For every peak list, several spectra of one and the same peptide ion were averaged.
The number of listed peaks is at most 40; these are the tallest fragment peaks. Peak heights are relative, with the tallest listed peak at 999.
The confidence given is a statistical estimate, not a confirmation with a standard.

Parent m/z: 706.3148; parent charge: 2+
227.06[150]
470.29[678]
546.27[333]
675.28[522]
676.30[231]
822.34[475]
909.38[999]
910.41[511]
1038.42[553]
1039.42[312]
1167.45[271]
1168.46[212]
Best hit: DEEESFENTLAK
How sure: 99%
Elemental formula: C59H90N14O26 | Backbone bonds with an ion: 6 of 11
Marked peaks: 909.38 -> y8 | 1038.42 -> y9 | 675.28 -> y6 | 910.41 -> y8 iso1 | 822.34 -> y7 | 546.27 -> y5 | 1039.42 -> y9 iso1 | 1167.45 -> y10 | 676.30 -> y6 iso1 | 1168.46 -> y10 iso1 | 227.06 -> b2-H2O

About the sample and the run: The biological source of the sample is Zea mays. Dissociation method: HCD. Fragment m/z values are accurate only to about 0.5.